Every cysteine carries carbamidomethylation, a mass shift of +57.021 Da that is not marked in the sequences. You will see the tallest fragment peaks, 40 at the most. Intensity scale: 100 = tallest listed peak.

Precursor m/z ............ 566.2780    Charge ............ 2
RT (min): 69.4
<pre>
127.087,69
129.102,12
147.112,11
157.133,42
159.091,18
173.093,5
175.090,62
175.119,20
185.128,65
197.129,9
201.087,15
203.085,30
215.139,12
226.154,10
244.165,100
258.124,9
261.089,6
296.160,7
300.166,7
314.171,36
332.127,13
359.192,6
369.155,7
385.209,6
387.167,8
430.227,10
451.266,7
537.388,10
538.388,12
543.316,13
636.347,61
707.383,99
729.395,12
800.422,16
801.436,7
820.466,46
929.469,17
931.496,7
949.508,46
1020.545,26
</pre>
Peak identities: y1-H2O 129.102; y1 147.112; imm(W) 159.091; a2 175.090; b2 203.085; y2-H2O 226.154; y2 244.165; b3 332.127; y3 359.192; internal EAW-H2O 369.155; internal EAW 387.167; y4 430.227; y5 543.316; y6 729.395; y7 800.422; y8 929.469
Ranked matches:
- AMEAWLADPK (99%)
Formula: C51H78N12O15S
Mass error: -1.4 ppm
Share of listed intensity explained: 35%
Bond coverage: 8 of 9
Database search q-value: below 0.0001
Protein: Aconitate hydratase B (acnB, Q1LCH1)
Protein's organism: Cupriavidus metallidurans
Neutral mass: 1130.541 Da

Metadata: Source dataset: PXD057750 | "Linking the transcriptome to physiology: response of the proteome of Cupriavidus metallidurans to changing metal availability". Sample from Cupriavidus metallidurans CH34. Conditions of this sample: medium: Tris-buffered mineral salt medium with sodium gluconate. Enzyme: trypsin. Fragmentation was carried out by HCD, with Orbitrap Exploris 480 as the instrument.